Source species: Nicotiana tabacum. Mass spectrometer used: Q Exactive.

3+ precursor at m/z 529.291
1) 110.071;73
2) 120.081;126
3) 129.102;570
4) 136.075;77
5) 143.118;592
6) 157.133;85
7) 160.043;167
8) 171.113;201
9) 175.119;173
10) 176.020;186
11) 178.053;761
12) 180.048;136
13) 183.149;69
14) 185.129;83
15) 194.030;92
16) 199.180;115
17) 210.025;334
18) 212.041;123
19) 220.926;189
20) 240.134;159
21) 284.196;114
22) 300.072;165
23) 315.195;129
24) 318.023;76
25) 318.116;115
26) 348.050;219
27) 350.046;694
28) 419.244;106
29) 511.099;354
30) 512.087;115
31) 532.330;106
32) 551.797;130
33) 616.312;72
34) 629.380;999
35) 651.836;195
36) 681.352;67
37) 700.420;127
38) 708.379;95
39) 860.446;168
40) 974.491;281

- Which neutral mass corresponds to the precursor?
  1584.851 Da, which is the difference m/z − 1.00728 multiplied by 3.

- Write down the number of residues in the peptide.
  Its length is 14 residues.

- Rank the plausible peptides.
  GLIAEKNC[Carbamidomethyl]APLMLR
Certainty: near certain, 99%

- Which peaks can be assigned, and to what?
  a2 (143.118), int. IA-CO (157.133), b2 (171.113), y1 (175.119), int. IA (185.129), b3 (284.196), y5(2+) (315.195), y3 (419.244), y4 (532.330), y9(2+) (551.797), y10(2+) (616.312), y5 (629.380), y11(2+) (651.836), y6 (700.420), y12(2+) (708.379), y7 (860.446), y8 (974.491)